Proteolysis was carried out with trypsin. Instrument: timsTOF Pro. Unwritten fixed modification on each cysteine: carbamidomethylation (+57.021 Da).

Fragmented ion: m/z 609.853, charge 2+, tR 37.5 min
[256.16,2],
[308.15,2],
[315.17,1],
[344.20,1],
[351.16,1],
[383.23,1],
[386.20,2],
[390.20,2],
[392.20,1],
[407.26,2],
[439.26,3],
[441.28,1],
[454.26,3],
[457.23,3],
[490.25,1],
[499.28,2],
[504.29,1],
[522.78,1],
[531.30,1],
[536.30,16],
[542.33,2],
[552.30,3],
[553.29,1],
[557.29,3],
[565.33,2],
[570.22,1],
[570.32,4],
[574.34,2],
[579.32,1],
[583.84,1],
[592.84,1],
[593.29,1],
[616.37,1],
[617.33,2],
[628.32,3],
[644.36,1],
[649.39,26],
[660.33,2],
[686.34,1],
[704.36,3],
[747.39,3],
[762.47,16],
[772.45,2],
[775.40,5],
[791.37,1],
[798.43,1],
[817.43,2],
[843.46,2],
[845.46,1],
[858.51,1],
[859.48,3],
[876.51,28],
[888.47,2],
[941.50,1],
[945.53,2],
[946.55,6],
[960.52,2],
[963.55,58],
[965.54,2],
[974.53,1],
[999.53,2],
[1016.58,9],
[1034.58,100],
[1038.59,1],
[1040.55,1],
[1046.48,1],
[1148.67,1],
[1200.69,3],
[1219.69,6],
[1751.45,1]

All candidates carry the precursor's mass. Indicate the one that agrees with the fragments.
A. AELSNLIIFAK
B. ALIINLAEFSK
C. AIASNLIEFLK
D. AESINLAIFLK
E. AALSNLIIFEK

C. Count the b and y ions that match: 1 for A, 2 for B, 10 for C, 2 for D and 8 for E.

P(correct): 99%
Identified fragments:
256.16: b3
315.17: internal SNL
386.20: internal IASN
390.20: internal IEF
407.26: y3
457.23: b5
536.30: y4
542.33: a6
552.30: b6-H2O
553.29: b6-NH3
565.33: y10-H2O²⁺
570.32: b6
574.34: y10²⁺
649.39: y5
762.47: y6
858.51: y7-H2O
859.48: y7-NH3
876.51: y7
941.50: b9-H2O
945.53: y8-H2O
963.55: y8
1016.58: y9-H2O
1034.58: y9